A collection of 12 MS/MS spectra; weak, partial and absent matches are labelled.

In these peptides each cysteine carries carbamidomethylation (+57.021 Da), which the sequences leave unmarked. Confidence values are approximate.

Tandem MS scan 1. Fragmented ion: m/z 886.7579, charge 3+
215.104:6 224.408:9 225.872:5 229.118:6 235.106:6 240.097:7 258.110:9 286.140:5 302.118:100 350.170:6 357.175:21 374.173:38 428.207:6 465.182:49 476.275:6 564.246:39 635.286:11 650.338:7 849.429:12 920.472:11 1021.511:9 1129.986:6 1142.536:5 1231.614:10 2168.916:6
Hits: {"(fo)-LCYVALDFEQEIQTAAQSSSLEK": "low, 40%", "something unlisted": "low, 60%"}
Ions assigned: 229.118 -> int. LD | 240.097 -> int. EQ-H2O | 258.110 -> int. EQ | 302.118 -> b2 | 465.182 -> b3 | 476.275 -> y4 | 564.246 -> b4 | 635.286 -> b5 | 650.338 -> y6 | 849.429 -> y8 | 920.472 -> y9 | 1021.511 -> y10

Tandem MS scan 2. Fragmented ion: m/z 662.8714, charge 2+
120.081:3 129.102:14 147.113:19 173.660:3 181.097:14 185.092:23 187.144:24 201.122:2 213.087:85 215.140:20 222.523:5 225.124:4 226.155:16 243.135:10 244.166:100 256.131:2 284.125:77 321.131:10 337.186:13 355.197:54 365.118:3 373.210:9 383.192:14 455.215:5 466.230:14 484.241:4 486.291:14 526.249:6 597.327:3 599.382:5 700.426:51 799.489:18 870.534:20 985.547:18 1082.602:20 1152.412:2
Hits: {"(fo)-TLPDAVTIIEPK": "fairly high, 85%", "something unlisted": "very low, 15%"}
Modified residues: formylation on the N-terminus; Explained intensity: 87%; Bonds covered: 10 of 11; Protein: 40S ribosomal protein S3 (SMACR_01921, A0A8S8ZF38); Protein positions: 206-217
Ions assigned: 129.102 -> y1-H2O | 147.113 -> y1 | 185.092 -> int. PD-CO | 201.122 -> int. VT | 213.087 -> int. PD | 215.140 -> a2 | 225.124 -> b2-H2O | 226.155 -> y2-H2O | 243.135 -> b2 | 244.166 -> y2 | 284.125 -> int. PDA | 355.197 -> y3-H2O | 373.210 -> y3 | 383.192 -> int. PDAV | 455.215 -> b4 | 484.241 -> int. PDAVT | 486.291 -> y4 | 526.249 -> b5 | 597.327 -> int. PDAVTI | 599.382 -> y5 | 700.426 -> y6 | 799.489 -> y7 | 870.534 -> y8 | 985.547 -> y9 | 1082.602 -> y10

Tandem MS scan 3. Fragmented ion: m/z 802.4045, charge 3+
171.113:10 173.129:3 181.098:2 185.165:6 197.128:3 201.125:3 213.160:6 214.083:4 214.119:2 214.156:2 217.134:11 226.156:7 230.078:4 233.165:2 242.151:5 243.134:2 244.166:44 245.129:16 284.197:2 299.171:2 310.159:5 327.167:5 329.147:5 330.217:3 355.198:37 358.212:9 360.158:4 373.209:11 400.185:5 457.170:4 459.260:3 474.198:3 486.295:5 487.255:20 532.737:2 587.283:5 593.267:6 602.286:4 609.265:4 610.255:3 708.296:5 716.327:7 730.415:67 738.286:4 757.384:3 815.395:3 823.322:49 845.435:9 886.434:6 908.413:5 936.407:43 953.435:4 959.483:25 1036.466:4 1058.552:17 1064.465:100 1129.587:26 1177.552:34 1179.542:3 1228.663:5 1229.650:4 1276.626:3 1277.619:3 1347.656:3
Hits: {"(fo)-NAIEHDDIQIVAVNDPFIEPK": "fairly high, 90%"}
Modified residues: formylation on the N-terminus; Explained intensity: 89%; Bonds covered: 16 of 20; Protein: Glyceraldehyde-3-phosphate dehydrogenase (GPD, Q8WZN0); Protein positions: 20-40
Ions assigned: 171.113 -> int. VA | 185.165 -> int. IV-CO | 213.160 -> int. IV | 214.083 -> b2 | 214.119 -> int. VN | 214.156 -> int. IQ-CO | 217.134 -> int. PF-CO | 226.156 -> y2-H2O | 230.078 -> int. ND | 242.151 -> int. IQ | 243.134 -> int. IE | 244.166 -> y2 | 245.129 -> int. PF | 284.197 -> int. IVA | 299.171 -> a3 | 327.167 -> b3 | 329.147 -> int. VND | 355.198 -> y3-H2O | 358.212 -> int. PFI | 360.158 -> int. DPF | 373.209 -> y3 | 400.185 -> int. AVND | 474.198 -> int. NDPF | 486.295 -> y4 | 487.255 -> int. PFIE | 532.737 -> b9²⁺ | 593.267 -> b5 | 708.296 -> b6 | 730.415 -> y6 | 823.322 -> b7 | 845.435 -> y7 | 908.413 -> a8 | 936.407 -> b8 | 959.483 -> y8 | 1036.466 -> a9 | 1058.552 -> y9 | 1064.465 -> b9 | 1129.587 -> y10 | 1177.552 -> b10 | 1228.663 -> y11 | 1276.626 -> b11 | 1277.619 -> b11+i | 1347.656 -> b12

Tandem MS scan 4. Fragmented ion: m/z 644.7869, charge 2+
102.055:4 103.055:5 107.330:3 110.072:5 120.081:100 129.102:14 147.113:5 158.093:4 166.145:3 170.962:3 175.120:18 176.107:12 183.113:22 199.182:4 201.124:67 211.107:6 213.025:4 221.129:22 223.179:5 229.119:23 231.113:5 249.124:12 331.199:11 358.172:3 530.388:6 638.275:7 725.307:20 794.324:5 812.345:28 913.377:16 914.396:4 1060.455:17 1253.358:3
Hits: {"EVFTSSS(fo)SSSSR": "very low, 20%", "EVFTSSSS(fo)SSSR": "very low, 15%", "EVFTSSSSS(fo)SSR": "very low, 15%", "EVFTSSSSSS(fo)SR": "very low, 15%", "something unlisted": "very low, 35%"}
These differ only in where the modification sits.
Ions assigned, assuming the first: 102.055 -> a1 | 120.081 -> immonium F | 158.093 -> y1-NH3 | 175.120 -> y1 | 201.124 -> a2 | 211.107 -> b2-H2O | 221.129 -> int. FT-CO | 229.119 -> b2 | 231.113 -> int. FT-H2O | 249.124 -> int. FT | 638.275 -> y6 | 725.307 -> y7 | 794.324 -> y8-H2O | 812.345 -> y8 | 1060.455 -> y10

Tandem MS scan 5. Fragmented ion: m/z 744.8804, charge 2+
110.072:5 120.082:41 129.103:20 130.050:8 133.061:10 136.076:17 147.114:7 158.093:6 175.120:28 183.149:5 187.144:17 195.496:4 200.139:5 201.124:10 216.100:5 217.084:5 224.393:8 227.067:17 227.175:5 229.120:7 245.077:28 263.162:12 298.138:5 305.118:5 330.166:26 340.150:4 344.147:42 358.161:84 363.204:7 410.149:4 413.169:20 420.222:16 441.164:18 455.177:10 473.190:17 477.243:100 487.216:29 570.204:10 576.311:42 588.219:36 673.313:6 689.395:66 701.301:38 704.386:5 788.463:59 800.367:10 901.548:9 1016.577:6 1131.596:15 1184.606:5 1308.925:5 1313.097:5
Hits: {"(fo)-SEIDDIVLVGGSTR": "fairly high, 85%", "something unlisted": "very low, 15%"}
Modified residues: formylation on the N-terminus; Explained intensity: 72%; Bonds covered: 11 of 13; Protein: Endoplasmic reticulum chaperone BiP (SMACR_06157, A0A8S8ZYZ2); Protein positions: 364-377
Ions assigned: 158.093 -> y1-NH3 | 175.120 -> y1 | 201.124 -> int. ID-CO | 217.084 -> a2 | 227.067 -> b2-H2O | 229.120 -> int. ID | 245.077 -> b2 | 330.166 -> a3 | 340.150 -> b3-H2O | 344.147 -> int. IDD | 358.161 -> b3 | 363.204 -> y3 | 420.222 -> y4 | 455.177 -> b4-H2O | 473.190 -> b4 | 477.243 -> y5 | 570.204 -> b5-H2O | 576.311 -> y6 | 588.219 -> b5 | 689.395 -> y7 | 701.301 -> b6 | 788.463 -> y8 | 800.367 -> b7 | 901.548 -> y9 | 1016.577 -> y10 | 1131.596 -> y11

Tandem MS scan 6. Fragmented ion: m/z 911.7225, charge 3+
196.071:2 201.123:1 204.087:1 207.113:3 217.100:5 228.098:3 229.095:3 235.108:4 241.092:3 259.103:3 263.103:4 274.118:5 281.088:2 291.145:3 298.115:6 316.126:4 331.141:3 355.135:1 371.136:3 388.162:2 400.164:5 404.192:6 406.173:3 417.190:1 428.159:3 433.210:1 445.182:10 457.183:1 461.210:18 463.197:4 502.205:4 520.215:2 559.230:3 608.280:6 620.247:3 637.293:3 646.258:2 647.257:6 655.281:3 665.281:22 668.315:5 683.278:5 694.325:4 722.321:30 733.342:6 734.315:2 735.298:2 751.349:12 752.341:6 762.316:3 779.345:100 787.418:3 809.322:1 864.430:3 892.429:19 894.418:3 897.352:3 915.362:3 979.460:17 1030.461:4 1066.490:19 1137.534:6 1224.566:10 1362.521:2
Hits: {"GGGGSFGYSYGGGSGGGFSASSLGGGFGGGS(fo)R": "fairly high, 85%", "something unlisted": "very low, 15%"}
Modified residues: formylation on S31; Explained intensity: 67%; Bonds covered: 16 of 31; Protein: Keratin, type I cytoskeletal 9 (KRT9, P35527); Protein positions: 64-95
Ions assigned: 201.123 -> int. SL | 207.113 -> int. SF-CO | 229.095 -> b4 | 235.108 -> int. SF | 259.103 -> int. GGGS | 298.115 -> b5-H2O | 316.126 -> b5 | 404.192 -> y4 | 445.182 -> b6-H2O | 461.210 -> y5 | 463.197 -> b6 | 502.205 -> b7-H2O | 520.215 -> b7 | 608.280 -> y6 | 655.281 -> a8 | 683.278 -> b8 | 722.321 -> y8 | 762.316 -> y9-NH3 | 779.345 -> y9 | 892.429 -> y10 | 915.362 -> b10-H2O | 979.460 -> y11 | 1066.490 -> y12 | 1137.534 -> y13 | 1224.566 -> y14 | 1362.521 -> b17

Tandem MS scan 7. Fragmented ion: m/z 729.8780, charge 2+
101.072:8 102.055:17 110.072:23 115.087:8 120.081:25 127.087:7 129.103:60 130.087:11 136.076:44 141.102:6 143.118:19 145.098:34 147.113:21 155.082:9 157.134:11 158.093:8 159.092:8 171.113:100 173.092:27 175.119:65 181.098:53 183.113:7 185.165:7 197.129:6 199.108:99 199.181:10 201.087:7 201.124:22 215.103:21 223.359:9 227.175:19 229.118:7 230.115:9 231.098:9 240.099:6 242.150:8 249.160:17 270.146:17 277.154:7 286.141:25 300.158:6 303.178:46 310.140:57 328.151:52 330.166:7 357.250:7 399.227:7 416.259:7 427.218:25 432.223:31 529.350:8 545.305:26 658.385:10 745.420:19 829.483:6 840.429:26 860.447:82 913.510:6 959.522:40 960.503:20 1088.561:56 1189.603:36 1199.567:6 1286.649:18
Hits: {"ATPTEVS(fo)SILEQR": "fairly high, 90%"}
Modified residues: formylation on S7; Explained intensity: 48%; Bonds covered: 11 of 12; Protein: ATP synthase subunit alpha (SMACR_05959, A0A8S8ZW40); Protein positions: 44-56
Ions assigned: 101.072 -> immonium Q | 102.055 -> immonium E | 145.098 -> a2 | 155.082 -> b2-H2O | 158.093 -> y1-NH3 | 173.092 -> b2 | 175.119 -> y1 | 242.150 -> a3 | 270.146 -> b3 | 300.158 -> int. TPT | 303.178 -> y2 | 310.140 -> int. PTE-H2O | 328.151 -> int. PTE | 330.166 -> int. TEV | 427.218 -> int. PTEV | 432.223 -> y3 | 545.305 -> y4 | 658.385 -> y5 | 745.420 -> y6 | 860.447 -> y7 | 959.522 -> y8 | 1088.561 -> y9 | 1189.603 -> y10 | 1286.649 -> y11

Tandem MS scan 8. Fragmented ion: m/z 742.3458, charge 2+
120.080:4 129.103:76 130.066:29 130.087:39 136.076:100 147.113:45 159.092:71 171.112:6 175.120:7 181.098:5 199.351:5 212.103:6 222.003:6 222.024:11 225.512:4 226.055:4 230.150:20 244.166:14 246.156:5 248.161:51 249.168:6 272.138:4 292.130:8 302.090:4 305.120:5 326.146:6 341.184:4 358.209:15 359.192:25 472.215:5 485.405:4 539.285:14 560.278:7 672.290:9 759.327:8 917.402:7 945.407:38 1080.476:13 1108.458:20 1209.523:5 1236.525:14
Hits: {"(fo)-SRAEAESWYQTK": "low, 55%", "S(fo)RAEAESWYQTK": "very low, 25%", "something unlisted": "very low, 20%"}
These differ only in where the modification sits.
Ions assigned, assuming the first: 129.103 -> y1-H2O | 130.087 -> y1-NH3 | 136.076 -> immonium Y | 147.113 -> y1 | 159.092 -> immonium W | 230.150 -> y2-H2O | 248.161 -> y2 | 272.138 -> b2 | 292.130 -> int. YQ | 326.146 -> b3-NH3 | 358.209 -> y3-H2O | 359.192 -> y3-NH3 | 472.215 -> b4 | 539.285 -> y4 | 672.290 -> b6 | 759.327 -> b7 | 945.407 -> b8 | 1080.476 -> a9 | 1108.458 -> b9 | 1236.525 -> b10

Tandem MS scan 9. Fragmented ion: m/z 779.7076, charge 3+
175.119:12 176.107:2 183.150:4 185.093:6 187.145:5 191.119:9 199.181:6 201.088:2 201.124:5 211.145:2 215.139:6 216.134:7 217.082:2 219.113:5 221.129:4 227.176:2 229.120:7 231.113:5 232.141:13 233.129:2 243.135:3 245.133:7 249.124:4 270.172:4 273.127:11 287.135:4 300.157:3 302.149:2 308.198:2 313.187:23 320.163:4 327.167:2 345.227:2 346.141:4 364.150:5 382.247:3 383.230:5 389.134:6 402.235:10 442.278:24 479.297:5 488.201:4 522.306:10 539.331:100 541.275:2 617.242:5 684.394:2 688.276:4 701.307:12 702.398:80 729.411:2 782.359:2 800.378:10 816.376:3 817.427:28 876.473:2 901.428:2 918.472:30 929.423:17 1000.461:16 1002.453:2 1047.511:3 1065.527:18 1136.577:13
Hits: {"(fo)-MIPSKPMCVEAFTDYPPLGR": "medium, 65%", "MIPSK(fo)PMCVEAFTDYPPLGR": "very low, 15%", "MIPS(fo)KPMCVEAFTDYPPLGR": "very low, 5%", "something unlisted": "very low, 15%"}
These differ only in where the modification sits.
Protein: Elongation factor 1-alpha (TEF, Q09069); Protein positions: 403-422
Ions assigned, assuming the first: 175.119 -> y1 | 183.150 -> int. IP-CO | 185.093 -> int. PS | 191.119 -> int. AF-CO | 201.088 -> int. EA | 201.124 -> int. VE-CO | 211.145 -> int. IP | 216.134 -> int. SK | 217.082 -> int. TD | 219.113 -> int. AF | 221.129 -> int. FT-CO | 229.120 -> int. VE | 231.113 -> int. FT-H2O | 232.141 -> y2 | 245.133 -> a2 | 249.124 -> int. FT | 270.172 -> y5²⁺ | 273.127 -> b2 | 300.157 -> int. VEA | 302.149 -> int. AFT-H2O | 308.198 -> int. PPL | 313.187 -> int. PSK | 320.163 -> int. AFT | 345.227 -> y3 | 346.141 -> int. FTD-H2O | 364.150 -> int. FTD | 389.134 -> int. PMC | 442.278 -> y4 | 488.201 -> int. PMCV | 522.306 -> y5-NH3 | 539.331 -> y5 | 617.242 -> int. PMCVE | 702.398 -> y6 | 817.427 -> y7 | 918.472 -> y8 | 1065.527 -> y9 | 1136.577 -> y10

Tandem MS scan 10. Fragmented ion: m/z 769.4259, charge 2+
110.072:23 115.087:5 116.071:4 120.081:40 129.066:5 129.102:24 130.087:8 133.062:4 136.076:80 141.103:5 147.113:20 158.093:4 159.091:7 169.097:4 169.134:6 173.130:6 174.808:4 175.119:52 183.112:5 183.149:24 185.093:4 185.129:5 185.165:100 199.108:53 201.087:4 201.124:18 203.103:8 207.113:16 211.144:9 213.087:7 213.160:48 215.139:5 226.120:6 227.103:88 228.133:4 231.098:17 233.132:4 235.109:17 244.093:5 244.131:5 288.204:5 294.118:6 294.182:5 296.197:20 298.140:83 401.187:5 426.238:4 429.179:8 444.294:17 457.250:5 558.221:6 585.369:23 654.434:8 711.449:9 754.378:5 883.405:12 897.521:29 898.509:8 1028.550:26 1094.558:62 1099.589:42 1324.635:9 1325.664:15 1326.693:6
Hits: {"IVPEAMEGGPIGLVR": "high, 99%"}
Modified residues: none; Explained intensity: 44%; Bonds covered: 8 of 14
Ions assigned: 158.093 -> y1-NH3 | 175.119 -> y1 | 185.165 -> a2 | 213.160 -> b2 | 244.093 -> int. EGG | 298.140 -> int. PEA | 429.179 -> int. PEAM | 444.294 -> y4 | 558.221 -> int. PEAME | 654.434 -> y6 | 711.449 -> y7 | 897.521 -> y9 | 1028.550 -> y10 | 1094.558 -> b11 | 1099.589 -> y11 | 1325.664 -> y13

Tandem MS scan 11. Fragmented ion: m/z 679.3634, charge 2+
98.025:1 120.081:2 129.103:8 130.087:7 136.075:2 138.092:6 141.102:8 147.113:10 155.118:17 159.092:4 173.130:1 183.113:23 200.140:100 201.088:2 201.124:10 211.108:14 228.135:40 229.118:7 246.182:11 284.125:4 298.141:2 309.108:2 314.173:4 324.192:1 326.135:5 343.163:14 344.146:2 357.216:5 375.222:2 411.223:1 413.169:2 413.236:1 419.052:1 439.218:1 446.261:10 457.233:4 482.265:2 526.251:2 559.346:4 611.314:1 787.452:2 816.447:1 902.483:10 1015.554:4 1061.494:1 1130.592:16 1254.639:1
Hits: {"NLDLDS(fo)IIAEVK": "fairly high, 90%"}
Modified residues: formylation on S6; Explained intensity: 78%; Bonds covered: 9 of 11
Ions assigned: 129.103 -> y1-H2O | 130.087 -> y1-NH3 | 147.113 -> y1 | 200.140 -> a2 | 201.088 -> int. AE | 201.124 -> int. LD-CO | 211.108 -> b2-NH3 | 228.135 -> b2 | 229.118 -> int. LD | 246.182 -> y2 | 314.173 -> int. IAE | 326.135 -> b3-NH3 | 343.163 -> b3 | 344.146 -> int. DLD | 357.216 -> y3-H2O | 375.222 -> y3 | 413.236 -> int. S(fo)IIA | 439.218 -> b4-NH3 | 446.261 -> y4 | 457.233 -> int. LDLD | 559.346 -> y5 | 787.452 -> y7 | 902.483 -> y8 | 1015.554 -> y9 | 1130.592 -> y10

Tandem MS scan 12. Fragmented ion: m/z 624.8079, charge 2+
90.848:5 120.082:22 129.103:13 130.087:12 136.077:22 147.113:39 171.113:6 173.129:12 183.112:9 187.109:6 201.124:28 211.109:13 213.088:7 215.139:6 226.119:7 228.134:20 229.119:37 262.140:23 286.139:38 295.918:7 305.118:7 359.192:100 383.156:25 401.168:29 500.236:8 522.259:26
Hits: {"(fo)-SLGDVQVYPDK": "fairly high, 85%", "something unlisted": "very low, 15%"}
Modified residues: formylation on the N-terminus; Explained intensity: 85%; Bonds covered: 8 of 10; Protein: Elongation factor 2 (SMACR_00852, A0A8S9A7J5); Protein positions: 198-208
Ions assigned: 129.103 -> y1-H2O | 130.087 -> y1-NH3 | 136.077 -> immonium Y | 147.113 -> y1 | 171.113 -> int. LG | 201.124 -> a2 | 211.109 -> b2-H2O | 213.088 -> int. PD | 228.134 -> int. VQ | 229.119 -> b2 | 262.140 -> y2 | 286.139 -> b3 | 359.192 -> y3 | 383.156 -> b4-H2O | 401.168 -> b4 | 500.236 -> b5 | 522.259 -> y4

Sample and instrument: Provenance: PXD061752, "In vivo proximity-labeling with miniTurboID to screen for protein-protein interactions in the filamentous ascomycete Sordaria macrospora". Sampled organism(s): Sordaria macrospora. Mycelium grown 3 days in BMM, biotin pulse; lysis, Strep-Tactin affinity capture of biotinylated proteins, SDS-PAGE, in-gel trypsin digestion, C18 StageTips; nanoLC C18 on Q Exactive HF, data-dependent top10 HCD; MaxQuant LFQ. Cleavage enzyme: trypsin. The measurements were made on Q Exactive HF. Fragment peaks have been charge-reduced to 1+ wherever their charge could be determined.